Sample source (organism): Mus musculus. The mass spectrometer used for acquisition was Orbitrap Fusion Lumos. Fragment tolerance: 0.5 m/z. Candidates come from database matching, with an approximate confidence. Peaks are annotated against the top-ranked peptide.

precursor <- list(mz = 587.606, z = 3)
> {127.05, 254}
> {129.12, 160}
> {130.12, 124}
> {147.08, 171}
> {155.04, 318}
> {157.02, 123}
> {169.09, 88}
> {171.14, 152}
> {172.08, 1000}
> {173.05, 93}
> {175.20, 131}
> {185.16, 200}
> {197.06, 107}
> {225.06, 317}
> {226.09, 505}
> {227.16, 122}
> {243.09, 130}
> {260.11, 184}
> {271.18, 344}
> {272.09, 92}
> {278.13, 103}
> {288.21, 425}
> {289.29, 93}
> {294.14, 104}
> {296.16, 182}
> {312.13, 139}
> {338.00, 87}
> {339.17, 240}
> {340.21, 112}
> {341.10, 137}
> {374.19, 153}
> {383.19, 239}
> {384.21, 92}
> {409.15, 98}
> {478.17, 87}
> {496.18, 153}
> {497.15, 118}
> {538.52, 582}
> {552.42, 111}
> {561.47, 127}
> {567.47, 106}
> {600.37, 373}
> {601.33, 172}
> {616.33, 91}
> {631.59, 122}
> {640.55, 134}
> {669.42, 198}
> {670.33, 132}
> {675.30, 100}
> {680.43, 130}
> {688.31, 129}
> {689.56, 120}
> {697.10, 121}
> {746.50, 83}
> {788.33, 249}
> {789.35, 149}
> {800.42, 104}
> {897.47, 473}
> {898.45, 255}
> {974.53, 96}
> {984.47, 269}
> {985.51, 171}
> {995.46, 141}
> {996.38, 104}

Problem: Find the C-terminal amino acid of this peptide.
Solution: Lysine (K)

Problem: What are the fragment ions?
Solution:
147.08 y1
260.11 y2
374.19 y3
600.37 y5
995.46 y8
172.08 b2
271.18 b3
129.12 y1-H2O
669.42 y6-H3PO4
800.42 y7-H3PO4
897.47 y8-H3PO4
984.47 y9-H3PO4
561.47 y10-H3PO4^2
640.55 y12-H3PO4^2
697.10 y13-H3PO4^2
155.04 b2-NH3
601.33 y5+i
985.51 y9-H3PO4+i
996.38 y8+i

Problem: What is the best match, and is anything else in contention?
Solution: GNVLASHSPMS[Phospho]PENIK (very high)

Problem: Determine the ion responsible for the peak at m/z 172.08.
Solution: At m/z 172.08: b2, corresponding to the first 2 residues (GN), charge 1+.